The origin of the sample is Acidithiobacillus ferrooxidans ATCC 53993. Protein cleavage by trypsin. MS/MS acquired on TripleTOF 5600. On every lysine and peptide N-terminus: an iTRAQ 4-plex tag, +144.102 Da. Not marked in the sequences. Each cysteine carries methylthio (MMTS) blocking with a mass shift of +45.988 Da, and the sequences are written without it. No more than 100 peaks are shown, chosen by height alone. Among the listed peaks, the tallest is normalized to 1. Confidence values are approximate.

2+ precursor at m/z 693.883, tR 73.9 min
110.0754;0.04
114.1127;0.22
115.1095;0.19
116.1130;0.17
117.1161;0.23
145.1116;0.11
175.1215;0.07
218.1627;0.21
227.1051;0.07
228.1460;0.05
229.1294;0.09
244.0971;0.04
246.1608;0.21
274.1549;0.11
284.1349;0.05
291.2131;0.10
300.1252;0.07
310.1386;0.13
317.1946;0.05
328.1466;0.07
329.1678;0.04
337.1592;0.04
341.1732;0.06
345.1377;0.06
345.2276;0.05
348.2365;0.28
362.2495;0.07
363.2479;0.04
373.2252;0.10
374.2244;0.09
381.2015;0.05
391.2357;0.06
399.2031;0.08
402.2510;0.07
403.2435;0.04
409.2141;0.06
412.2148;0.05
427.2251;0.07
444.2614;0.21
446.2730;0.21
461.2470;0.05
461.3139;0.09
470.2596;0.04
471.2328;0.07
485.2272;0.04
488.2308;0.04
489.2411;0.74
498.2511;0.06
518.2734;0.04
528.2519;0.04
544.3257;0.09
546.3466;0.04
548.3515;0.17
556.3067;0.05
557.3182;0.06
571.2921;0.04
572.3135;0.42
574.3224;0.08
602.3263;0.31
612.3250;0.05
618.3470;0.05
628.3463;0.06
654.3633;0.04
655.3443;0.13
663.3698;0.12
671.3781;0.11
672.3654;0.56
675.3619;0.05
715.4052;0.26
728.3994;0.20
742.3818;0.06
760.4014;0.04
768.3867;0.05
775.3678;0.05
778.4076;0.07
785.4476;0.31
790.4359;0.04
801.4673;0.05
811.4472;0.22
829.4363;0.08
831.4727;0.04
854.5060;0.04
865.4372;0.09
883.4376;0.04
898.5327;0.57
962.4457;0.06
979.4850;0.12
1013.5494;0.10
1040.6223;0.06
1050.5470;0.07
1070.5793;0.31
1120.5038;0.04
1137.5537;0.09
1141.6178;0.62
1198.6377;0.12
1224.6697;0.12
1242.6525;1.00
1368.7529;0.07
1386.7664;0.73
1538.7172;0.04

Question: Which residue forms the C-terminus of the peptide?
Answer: Arginine, written R.

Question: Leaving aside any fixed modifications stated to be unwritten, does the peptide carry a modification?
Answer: No, none to report.

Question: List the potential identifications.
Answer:
1. TAGDILPETVAR	99%

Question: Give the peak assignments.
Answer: 175.1215 (y1) | 345.2276 (y3) | 446.2730 (y4) | 672.3654 (y6) | 785.4476 (y7) | 898.5327 (y8) | 1013.5494 (y9) | 1070.5793 (y10) | 246.1608 (b1) | 317.1946 (b2) | 489.2411 (b4) | 602.3263 (b5) | 715.4052 (b6) | 1141.6178 (b10) | 228.1460 (y2-H2O) | 229.1294 (y2-NH3) | 654.3633 (y6-H2O) | 655.3443 (y6-NH3) | 471.2328 (b4-H2O) | 218.1627 (a1) | 461.2470 (a4) | 1386.7664 (precursor) | 310.1386 (internal PET-H2O) | 328.1466 (internal PET) | 498.2511 (internal PETVA) | 114.1127 (reporter ion) | 115.1095 (reporter ion) | 116.1130 (reporter ion) | 117.1161 (reporter ion)

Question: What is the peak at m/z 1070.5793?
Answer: The ion y10 accounts for m/z 1070.5793: the last 10 residues (GDILPETVAR), charge 1+.

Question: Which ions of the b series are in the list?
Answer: b1, b2, b4, b5, b6 and b10.